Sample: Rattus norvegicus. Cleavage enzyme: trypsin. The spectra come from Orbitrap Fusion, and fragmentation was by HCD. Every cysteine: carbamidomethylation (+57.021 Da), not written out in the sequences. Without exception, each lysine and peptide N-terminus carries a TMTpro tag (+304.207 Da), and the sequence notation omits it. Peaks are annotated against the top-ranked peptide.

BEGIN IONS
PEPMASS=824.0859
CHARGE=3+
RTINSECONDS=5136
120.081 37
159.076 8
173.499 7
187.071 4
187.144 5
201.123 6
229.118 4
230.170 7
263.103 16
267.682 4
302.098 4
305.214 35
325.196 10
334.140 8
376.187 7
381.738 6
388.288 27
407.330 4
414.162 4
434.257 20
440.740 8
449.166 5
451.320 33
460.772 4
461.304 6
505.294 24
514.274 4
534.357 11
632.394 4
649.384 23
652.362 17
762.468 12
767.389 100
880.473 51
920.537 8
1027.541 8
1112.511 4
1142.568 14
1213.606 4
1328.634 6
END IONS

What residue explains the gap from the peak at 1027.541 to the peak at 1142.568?
A gap of 115.027 fits aspartate (D), residue mass 115.027.

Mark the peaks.
y1 +K = 451.320; b1 +E = 434.257; b2 +A = 505.294; b3 +F = 652.362; b4 +D = 767.389; b5 +L = 880.473; b6 +F = 1027.541; b7 +D = 1142.568; b8 +A = 1213.606; b9 +D = 1328.634; y2-CH4SO = 534.357; y3-CH4SO = 649.384; y4-CH4SO = 762.468; y6-CH4SO = 920.537; internal GT = 159.076; internal DA = 187.071; internal DL-CO = 201.123; internal DL = 229.118; internal FD = 263.103; internal DAD = 302.098; internal AFD = 334.140; internal FDL = 376.187; internal FDAD = 449.166; imm F = 120.081; tag ion = 305.214

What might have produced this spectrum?
1) EAFDLFDADGTGTIDM[Oxidation]K: 0.90

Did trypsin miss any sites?
Count: 0.

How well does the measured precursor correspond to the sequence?
The theoretical value, m/z 824.0816, yields a relative error of +5.2 ppm.

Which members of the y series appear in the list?
y1.

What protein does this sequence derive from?
Centrin 2 (Cetn2, G3V9W0), residues 198 to 214.